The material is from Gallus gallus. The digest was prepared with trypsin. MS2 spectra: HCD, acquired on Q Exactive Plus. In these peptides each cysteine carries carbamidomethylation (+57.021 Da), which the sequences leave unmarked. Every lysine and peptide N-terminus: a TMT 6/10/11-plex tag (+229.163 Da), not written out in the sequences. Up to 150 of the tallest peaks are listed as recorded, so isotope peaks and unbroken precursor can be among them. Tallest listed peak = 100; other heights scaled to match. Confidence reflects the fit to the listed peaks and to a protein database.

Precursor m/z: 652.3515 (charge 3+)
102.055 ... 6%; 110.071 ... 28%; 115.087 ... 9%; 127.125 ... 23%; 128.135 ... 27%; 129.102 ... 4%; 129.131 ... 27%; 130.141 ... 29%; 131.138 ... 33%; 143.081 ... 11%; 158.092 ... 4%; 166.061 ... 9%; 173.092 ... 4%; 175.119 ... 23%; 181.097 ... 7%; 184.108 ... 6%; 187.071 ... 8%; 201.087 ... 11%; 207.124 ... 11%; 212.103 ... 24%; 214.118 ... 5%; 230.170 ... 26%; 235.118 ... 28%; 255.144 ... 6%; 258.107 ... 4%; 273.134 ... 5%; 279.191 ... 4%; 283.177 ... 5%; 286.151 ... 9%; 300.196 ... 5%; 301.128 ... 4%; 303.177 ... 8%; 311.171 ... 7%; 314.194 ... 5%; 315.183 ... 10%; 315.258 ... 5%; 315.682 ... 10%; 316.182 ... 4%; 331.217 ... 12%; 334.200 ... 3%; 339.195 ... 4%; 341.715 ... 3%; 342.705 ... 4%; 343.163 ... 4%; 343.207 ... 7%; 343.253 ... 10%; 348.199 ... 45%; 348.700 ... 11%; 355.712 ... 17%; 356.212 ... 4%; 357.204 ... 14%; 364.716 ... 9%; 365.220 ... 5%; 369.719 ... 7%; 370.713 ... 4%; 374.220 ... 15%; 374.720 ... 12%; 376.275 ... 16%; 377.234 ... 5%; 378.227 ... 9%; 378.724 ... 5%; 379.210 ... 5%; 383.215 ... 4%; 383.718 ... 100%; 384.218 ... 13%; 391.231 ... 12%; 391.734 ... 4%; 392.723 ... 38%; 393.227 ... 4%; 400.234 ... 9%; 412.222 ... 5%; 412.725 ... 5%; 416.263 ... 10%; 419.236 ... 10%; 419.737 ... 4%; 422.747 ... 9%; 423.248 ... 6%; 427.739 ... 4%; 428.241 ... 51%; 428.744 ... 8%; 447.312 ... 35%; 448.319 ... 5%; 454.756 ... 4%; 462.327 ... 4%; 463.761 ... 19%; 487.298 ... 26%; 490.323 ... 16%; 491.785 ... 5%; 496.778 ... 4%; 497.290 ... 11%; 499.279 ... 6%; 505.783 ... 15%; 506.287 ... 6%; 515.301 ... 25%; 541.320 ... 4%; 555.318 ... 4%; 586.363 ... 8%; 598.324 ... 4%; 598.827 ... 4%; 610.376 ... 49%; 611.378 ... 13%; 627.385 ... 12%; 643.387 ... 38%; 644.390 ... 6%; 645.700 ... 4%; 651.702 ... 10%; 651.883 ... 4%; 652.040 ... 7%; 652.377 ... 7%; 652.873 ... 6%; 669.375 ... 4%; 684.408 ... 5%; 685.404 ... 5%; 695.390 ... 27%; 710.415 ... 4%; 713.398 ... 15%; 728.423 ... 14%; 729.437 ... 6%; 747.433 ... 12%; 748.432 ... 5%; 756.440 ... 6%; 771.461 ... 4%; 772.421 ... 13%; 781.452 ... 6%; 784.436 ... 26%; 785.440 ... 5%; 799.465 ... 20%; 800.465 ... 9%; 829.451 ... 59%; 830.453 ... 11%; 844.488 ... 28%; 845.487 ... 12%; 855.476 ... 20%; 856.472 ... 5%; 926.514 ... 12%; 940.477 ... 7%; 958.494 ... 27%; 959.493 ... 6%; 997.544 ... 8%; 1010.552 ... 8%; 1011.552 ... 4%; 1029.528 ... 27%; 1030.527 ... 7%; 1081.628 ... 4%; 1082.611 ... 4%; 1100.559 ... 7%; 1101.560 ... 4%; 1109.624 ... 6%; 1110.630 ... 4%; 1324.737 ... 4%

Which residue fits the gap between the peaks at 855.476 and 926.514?
The spacing of 71.038 matches alanine (A), whose residue mass is 71.037.

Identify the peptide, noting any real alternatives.
TPSPTAAAAEGEGVALQR
ID confidence: 0.99

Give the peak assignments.
102.055 -> imm E, 127.125 -> reporter, 128.135 -> reporter, 129.131 -> reporter, 130.141 -> reporter, 131.138 -> reporter, 158.092 -> y(1)-NH3, 175.119 -> y(1), 214.118 -> int. AAA, 230.170 -> intact tag, 258.107 -> int. AEG, 286.151 -> y(2)-NH3, 303.177 -> y(2), 331.217 -> b(1), 343.163 -> int. AAAE, 412.222 -> int. PTAAA, 416.263 -> y(3), 487.298 -> y(4), 497.290 -> b(3)-H2O, 515.301 -> b(3), 586.363 -> y(5), 643.387 -> y(6), 644.390 -> y(6)+i, 685.404 -> a(5), 695.390 -> b(5)-H2O, 713.398 -> b(5), 756.440 -> a(6), 772.421 -> y(7), 784.436 -> b(6), 785.440 -> b(6)+i, 829.451 -> y(8), 830.453 -> y(8)+i, 855.476 -> b(7), 856.472 -> b(7)+i, 926.514 -> b(8), 940.477 -> y(9)-H2O, 958.494 -> y(9), 959.493 -> y(9)+i, 997.544 -> b(9), 1029.528 -> y(10), 1030.527 -> y(10)+i, 1100.559 -> y(11), 1101.560 -> y(11)+i

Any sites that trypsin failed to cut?
Missed cleavages: none.